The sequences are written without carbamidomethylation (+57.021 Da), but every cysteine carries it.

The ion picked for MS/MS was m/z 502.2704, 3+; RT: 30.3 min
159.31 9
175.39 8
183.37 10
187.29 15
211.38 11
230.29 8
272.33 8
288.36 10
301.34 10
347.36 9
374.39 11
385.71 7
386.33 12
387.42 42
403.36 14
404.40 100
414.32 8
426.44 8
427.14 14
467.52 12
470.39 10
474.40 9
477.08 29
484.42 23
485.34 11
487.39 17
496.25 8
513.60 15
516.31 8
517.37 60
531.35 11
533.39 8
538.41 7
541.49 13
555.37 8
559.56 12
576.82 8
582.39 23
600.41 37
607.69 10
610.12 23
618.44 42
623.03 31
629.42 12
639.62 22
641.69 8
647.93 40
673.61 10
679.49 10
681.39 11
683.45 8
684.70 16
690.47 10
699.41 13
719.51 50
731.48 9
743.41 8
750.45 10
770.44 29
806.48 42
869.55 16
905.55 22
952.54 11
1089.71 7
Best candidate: GETQAIVSTTLGTAR
Confidence: confident, 99%
Modifications: none; Monoisotopic mass: 1503.7893 Da; Explained intensity: 42%; Bonds covered: 11 of 14
Ions assigned:
  404.40 y4
  517.37 y5
  719.51 y7
  806.48 y8
  618.44 y6
  600.41 b6
  582.39 b6-H2O
  905.55 y9
  487.39 b5
  869.55 b9-H2O
  187.29 b2
  699.41 b7
  386.33 y4-H2O
  347.36 y3
  175.39 y1
  1089.71 y11

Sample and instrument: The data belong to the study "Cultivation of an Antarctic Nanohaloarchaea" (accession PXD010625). The sample: run type: fraction series; organism: Candidatus Nanohaloarchaeum antarcticus with Halorubrum lacusprofundi (enrichment co-culture); material: cells (whole cell protein extract); extract: SDS-PAGE gel slice, in-gel trypsin digest; fraction: gel slice 52-95 kDa. The sample was digested using trypsin. Instrument | Orbitrap Fusion Lumos. Fragment masses are of low resolution, good to about 0.5 m/z.